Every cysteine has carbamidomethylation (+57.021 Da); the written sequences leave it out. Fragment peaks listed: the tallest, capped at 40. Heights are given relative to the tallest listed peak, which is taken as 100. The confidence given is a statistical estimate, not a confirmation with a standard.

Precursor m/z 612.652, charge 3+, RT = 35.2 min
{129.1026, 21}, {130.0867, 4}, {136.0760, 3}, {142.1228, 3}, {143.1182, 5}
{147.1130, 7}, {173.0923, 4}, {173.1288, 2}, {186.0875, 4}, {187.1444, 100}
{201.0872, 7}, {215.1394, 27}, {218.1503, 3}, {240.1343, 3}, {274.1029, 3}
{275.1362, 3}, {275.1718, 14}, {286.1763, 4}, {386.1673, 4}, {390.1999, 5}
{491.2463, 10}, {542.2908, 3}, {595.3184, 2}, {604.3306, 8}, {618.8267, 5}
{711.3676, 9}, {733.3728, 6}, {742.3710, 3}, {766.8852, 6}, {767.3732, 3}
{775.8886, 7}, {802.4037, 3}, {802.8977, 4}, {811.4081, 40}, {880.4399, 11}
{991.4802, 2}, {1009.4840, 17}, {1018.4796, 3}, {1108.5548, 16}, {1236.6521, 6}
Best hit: TLAEGQKVEFEITDGAK - near certain, 99%
PTMs: none
Molecular formula: C80H130N20O29
Calculated monoisotopic mass: 1834.9313 Da
Matched intensity: 93%
Bond coverage: 14 of 16
Observed mass: 1834.934 Da
Stretches of unproven order: T1-L2, G5-Q6
Assigned peaks:
* 129.1026 = y1-H2O
* 130.0867 = y1-NH3
* 147.1130 = y1
* 173.0923 = internal AE-CO
* 186.0875 = internal GQ
* 187.1444 = a2
* 201.0872 = internal AE
* 215.1394 = b2
* 218.1503 = y2
* 274.1029 = internal TDG
* 275.1718 = y3
* 286.1763 = b3
* 386.1673 = internal AEGQ
* 390.1999 = y4
* 491.2463 = y5
* 604.3306 = y6
* 618.8267 = y11++
* 711.3676 = y13++
* 733.3728 = y7
* 766.8852 = y14-H2O++
* 767.3732 = y14-NH3++
* 775.8886 = y14++
* 802.4037 = y15-H2O++
* 802.8977 = y15-NH3++
* 811.4081 = y15++
* 880.4399 = y8
* 991.4802 = y9-H2O
* 1009.4840 = y9
* 1108.5548 = y10
* 1236.6521 = y11

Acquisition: Source organism: Photorhabdus laumondii. The digesting enzyme was trypsin. Recorded on Q Exactive.